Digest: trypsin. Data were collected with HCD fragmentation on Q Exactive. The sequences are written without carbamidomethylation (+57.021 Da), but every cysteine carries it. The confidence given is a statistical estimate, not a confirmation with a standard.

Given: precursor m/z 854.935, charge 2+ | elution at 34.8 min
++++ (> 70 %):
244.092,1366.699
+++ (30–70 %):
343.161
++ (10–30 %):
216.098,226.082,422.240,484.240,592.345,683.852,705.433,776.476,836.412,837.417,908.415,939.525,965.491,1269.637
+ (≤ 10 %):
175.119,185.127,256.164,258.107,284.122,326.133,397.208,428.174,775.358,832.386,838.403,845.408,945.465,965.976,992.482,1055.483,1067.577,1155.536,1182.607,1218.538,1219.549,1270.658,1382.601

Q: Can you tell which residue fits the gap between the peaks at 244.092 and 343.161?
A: Difference 99.069, in line with valine (V) (residue mass 99.068).

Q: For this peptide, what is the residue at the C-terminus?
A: Lysine, K.

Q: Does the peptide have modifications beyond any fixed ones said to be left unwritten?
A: Modifications to report: none.

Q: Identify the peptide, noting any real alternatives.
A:
1. NEVPSDQYALGIAGFK	0.90

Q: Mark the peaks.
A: {"a(2)": 216.10, "b(2)-H2O": 226.08, "b(2)": 244.09, "b(3)-NH3": 326.13, "b(3)": 343.16, "y(4)": 422.24, "internal-PSDQ": 428.17, "y(6)": 592.35, "y(13)++": 683.85, "y(7)": 705.43, "y(8)": 776.48, "y(9)": 939.53, "y(10)": 1067.58, "y(11)": 1182.61, "y(12)": 1269.64, "y(13)": 1366.70}
Probably co-isolated: ALAAYYFGSEEAM(+15.99)IR (2+, m/z 854.40): y(1) 175.12, b(2) 185.13, b(3) 256.16, y(8) 908.42, y(9) 1055.48, y(10) 1218.54